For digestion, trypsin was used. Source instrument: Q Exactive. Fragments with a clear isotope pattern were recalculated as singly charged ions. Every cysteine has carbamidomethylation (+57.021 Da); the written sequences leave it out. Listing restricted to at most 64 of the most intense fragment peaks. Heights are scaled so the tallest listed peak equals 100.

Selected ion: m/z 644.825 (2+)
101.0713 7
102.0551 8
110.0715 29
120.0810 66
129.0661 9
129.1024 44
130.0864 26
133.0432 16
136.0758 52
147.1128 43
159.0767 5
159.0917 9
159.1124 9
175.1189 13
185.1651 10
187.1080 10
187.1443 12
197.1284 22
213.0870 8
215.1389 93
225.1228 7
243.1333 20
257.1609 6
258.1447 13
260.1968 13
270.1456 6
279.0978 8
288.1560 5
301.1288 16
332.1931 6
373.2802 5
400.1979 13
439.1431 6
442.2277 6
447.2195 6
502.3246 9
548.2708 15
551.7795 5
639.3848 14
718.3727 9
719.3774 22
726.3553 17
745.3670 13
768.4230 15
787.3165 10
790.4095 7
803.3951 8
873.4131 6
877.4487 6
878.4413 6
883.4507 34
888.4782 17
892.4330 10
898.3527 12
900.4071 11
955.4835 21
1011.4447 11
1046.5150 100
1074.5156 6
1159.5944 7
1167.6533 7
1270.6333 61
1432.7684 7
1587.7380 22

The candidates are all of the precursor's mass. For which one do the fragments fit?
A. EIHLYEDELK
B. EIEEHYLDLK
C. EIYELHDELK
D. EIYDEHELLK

The answer is D, EIYDEHELLK. Totals of matched b and y ions: 6 for A, 5 for B, 8 for C and 12 for D.

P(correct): 99%
Interpreted peaks: y8 = 1046.5150 | a2 = 215.1389 | Y immonium = 136.0758 | y1-H2O = 129.1024 | y1 = 147.1128 | y7 = 883.4507 | H immonium = 110.0715 | y1-NH3 = 130.0864 | b2 = 243.1333 | y6 = 768.4230 | y5 = 639.3848 | y2 = 260.1968 | b7-H2O = 898.3527 | b8-H2O = 1011.4447 | b6 = 787.3165 | y4 = 502.3246 | a1 = 102.0551 | int(YD) = 279.0978 | b2-H2O = 225.1228 | y9 = 1159.5944 | y7^2+ = 442.2277 | y3 = 373.2802